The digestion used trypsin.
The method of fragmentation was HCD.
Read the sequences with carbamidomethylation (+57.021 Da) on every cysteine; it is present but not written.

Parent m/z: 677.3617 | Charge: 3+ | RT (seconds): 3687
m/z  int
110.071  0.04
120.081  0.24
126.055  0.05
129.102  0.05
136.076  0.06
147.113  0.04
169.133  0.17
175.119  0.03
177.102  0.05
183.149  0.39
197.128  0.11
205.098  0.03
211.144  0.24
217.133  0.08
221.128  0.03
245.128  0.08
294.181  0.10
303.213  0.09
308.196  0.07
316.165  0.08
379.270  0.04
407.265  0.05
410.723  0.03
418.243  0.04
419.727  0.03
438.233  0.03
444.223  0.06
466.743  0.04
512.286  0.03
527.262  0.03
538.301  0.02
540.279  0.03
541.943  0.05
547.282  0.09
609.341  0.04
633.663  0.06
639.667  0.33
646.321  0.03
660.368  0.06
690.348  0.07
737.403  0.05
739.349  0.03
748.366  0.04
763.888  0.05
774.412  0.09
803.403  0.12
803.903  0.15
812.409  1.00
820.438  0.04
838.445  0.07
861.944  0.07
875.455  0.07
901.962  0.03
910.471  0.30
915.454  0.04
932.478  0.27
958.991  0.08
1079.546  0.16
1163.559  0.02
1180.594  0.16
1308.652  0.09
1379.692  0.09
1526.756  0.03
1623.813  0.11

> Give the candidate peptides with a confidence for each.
{"LPPVPFAQTFGTNLEDRK": 0.99}

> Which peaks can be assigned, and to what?
120.081 immonium F, 129.102 y1-H2O, 147.113 y1, 169.133 internal PV-CO, 177.102 internal FG-CO, 183.149 a2, 197.128 internal PV, 205.098 internal FG, 211.144 b2, 217.133 internal PF-CO, 245.128 internal PF, 294.181 internal PPV, 303.213 y2, 308.196 b3, 316.165 internal PFA, 379.270 a4, 407.265 b4, 418.243 y3, 438.233 y7(2+), 444.223 internal PFAQ, 466.743 y8(2+), 512.286 internal PVPFA, 538.301 internal PPVPF, 540.279 y9(2+), 547.282 y4, 609.341 internal PPVPFA, 639.667 y17(3+), 646.321 y11-NH3(2+), 660.368 y5, 690.348 y12(2+), 763.888 y13(2+), 774.412 y6, 803.403 y14-H2O(2+), 803.903 y14-NH3(2+), 812.409 y14(2+), 861.944 y15(2+), 875.455 y7, 901.962 y16-NH3(2+), 910.471 y16(2+), 915.454 y8-NH3, 932.478 y8, 958.991 y17(2+), 1079.546 y9, 1163.559 y10-NH3, 1180.594 y10, 1308.652 y11, 1379.692 y12, 1526.756 y13, 1623.813 y14